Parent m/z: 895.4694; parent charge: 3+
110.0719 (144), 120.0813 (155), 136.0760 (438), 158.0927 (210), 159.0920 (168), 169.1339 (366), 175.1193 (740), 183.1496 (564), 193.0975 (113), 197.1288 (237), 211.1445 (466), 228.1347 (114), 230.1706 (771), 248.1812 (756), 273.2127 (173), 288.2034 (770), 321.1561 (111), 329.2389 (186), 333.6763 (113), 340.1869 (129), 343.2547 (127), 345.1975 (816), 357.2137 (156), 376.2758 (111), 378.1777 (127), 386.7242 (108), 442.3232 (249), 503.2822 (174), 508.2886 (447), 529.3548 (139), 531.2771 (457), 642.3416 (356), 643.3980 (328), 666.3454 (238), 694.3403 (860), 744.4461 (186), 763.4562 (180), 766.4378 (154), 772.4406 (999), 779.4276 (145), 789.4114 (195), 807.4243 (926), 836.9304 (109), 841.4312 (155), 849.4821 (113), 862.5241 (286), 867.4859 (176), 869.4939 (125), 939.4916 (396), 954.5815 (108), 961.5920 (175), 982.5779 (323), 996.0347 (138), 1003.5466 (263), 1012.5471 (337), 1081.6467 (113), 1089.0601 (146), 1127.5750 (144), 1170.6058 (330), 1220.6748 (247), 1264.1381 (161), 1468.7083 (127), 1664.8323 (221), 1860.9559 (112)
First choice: [TMT6plex]-DWYLPVPVSDRDYLVEIGYR
Assignment confidence: 99%
Elemental formula: C123[13C]4H187N28[15N]O35 | Calculated mass: 2683.3849 Da | Share of listed intensity explained: 62% | Backbone bonds with an ion: 11 of 19 | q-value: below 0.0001 | Neutral mass: 2683.386 Da | Stretches of unproven order: P5-V6, P7-D10, L14-E16, I17-Y19
Identified fragments: 807.4243 b4; 694.3403 b3; 345.1975 b1; 230.1706 tag ion; 175.1193 y1; 183.1496 int. LP-28; 211.1445 int. LP; 531.2771 b2; 508.2886 y4; 136.0760 imm(Y); 939.4916 y16^2; 169.1339 int. PV-28; 642.3416 y10^2; 1012.5471 y8; 1170.6058 y19^2; 1003.5466 b6; 666.3454 a3; 197.1288 int. PV; 1664.8323 y14-17; 158.0927 y1-17; 789.4114 b4-18; 503.2822 a2; 159.0920 imm(W); 841.4312 y14^2; 1089.0601 b16^2; 779.4276 a4; 1127.5750 y9; 996.0347 y17^2; 1468.7083 y12-17; 378.1777 y3-17; 849.4821 y7; 1860.9559 y16-17; 321.1561 y2-17; 836.9304 b12^2

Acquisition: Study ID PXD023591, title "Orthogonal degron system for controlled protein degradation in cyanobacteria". Derived from Synechococcus elongatus PCC 7942 = FACHB-805. Acetone precipitation, TFE-assisted reduction/alkylation, trypsin/LysC digestion, C18 StageTip cleanup, TMT labelling and pooling; nanoLC C18 125-min gradient on Q Exactive HF-X, top-15 HCD DDA. Sample conditions: strain: PCC 7942; method: TMT labelling, nanoLC-MS/MS Q Exactive HF-X, HCD DDA; mixed conditions: uninduced, 2 h induced, 4 h induced degron system (3 replicates each). The digesting enzyme was trypsin.